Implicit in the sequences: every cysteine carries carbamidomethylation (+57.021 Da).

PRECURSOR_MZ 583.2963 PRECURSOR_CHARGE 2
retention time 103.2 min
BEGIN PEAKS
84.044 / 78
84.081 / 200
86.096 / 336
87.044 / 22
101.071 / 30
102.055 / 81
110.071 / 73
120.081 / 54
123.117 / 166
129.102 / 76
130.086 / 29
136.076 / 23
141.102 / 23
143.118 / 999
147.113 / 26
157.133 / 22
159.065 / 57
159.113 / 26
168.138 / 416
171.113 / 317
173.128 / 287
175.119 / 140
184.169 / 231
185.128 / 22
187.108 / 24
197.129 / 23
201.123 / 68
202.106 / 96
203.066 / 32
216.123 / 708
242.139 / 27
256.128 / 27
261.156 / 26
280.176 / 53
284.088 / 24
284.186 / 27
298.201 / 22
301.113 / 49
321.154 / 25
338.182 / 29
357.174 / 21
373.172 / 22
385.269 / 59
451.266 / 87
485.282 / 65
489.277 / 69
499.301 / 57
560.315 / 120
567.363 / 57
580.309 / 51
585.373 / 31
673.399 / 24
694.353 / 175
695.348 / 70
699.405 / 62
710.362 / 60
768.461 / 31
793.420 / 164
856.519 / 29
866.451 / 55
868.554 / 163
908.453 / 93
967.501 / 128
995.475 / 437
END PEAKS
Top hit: AVSDVNELYR (almost certain)
Mods: none
Elemental formula: C50H80N14O18
Calculated monoisotopic mass: 1164.5775 Da
Explained intensity: 44%
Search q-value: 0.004
Species: Helicobacter pylori
Fragment assignments: immonium E-H2O 84.044, immonium L/I 86.096, immonium E 102.055, immonium Y 136.076, a2 143.118, internal-VS-CO 159.113, b2 171.113, y1 175.119, internal-VS 187.108, internal-SD 203.066, y2-NH3 321.154, y2 338.182, internal-NEL 357.174, b4 373.172, y3 451.266, y4 580.309, y5 694.353, y6 793.420, y7 908.453, y8 995.475

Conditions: The sample: organism: Helicobacter pylori. The proteins underwent trypsin digestion.